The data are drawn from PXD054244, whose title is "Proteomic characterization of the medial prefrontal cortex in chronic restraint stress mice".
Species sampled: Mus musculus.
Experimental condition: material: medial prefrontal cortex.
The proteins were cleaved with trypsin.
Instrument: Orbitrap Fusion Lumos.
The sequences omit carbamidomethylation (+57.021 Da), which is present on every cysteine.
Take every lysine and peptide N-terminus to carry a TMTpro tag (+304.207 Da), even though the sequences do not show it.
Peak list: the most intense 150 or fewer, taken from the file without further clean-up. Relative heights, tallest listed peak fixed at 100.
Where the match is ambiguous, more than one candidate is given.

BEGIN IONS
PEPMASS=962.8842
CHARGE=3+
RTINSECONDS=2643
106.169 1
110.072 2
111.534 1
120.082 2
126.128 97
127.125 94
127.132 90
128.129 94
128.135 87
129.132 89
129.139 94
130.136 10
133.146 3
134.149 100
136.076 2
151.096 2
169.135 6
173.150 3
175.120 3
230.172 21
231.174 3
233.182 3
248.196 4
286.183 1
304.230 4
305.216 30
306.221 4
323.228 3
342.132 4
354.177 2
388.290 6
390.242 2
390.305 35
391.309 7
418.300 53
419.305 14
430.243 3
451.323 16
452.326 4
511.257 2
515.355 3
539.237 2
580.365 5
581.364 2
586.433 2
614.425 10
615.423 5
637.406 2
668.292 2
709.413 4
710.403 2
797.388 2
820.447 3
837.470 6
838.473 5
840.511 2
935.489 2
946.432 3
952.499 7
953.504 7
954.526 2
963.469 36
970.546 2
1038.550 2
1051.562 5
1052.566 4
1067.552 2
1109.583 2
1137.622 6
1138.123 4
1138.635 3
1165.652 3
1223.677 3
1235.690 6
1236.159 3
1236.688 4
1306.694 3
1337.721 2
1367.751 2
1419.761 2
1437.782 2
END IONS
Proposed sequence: IPVPEDKYTALVDQEEK
Reliability: confident
Mods: only the fixed ones
Formula: C112[13C]21H215N23[15N]6O40
Monoisotopic mass: 2885.6208 Da
Precursor error: +3.5 ppm
Intensity explained: 86%
Bonds covered: 10 of 16
From protein: ATP synthase peripheral stalk subunit d, mitochondrial (Atp5pd, Q9DCX2)
Residues: 79-95
Species: Mus musculus
Observed mass: 2885.631 Da
Peak assignments:
reporter	126.128
reporter	127.125
reporter	127.132
reporter	128.129
reporter	128.135
reporter	129.132
reporter	129.139
reporter	130.136
reporter	133.146
reporter	134.149
Y immonium	136.076
cleaved tag	305.216
cleaved tag isotope	306.221
internal-PED	342.132
a1	390.305
a1 isotope	391.309
b1	418.300
b1 isotope	419.305
y1	451.323
y1 isotope	452.326
b2	515.355
y2	580.365
y2 isotope	581.364
a3	586.433
b3	614.425
b3 isotope	615.423
y3	709.413
y4-NH3	820.447
y4	837.470
y4 isotope	838.473
y5	952.499
y5 isotope	953.504
internal-PEDKYT	1038.550
y6	1051.562
y6 isotope	1052.566
y8	1235.690
y8 isotope	1236.688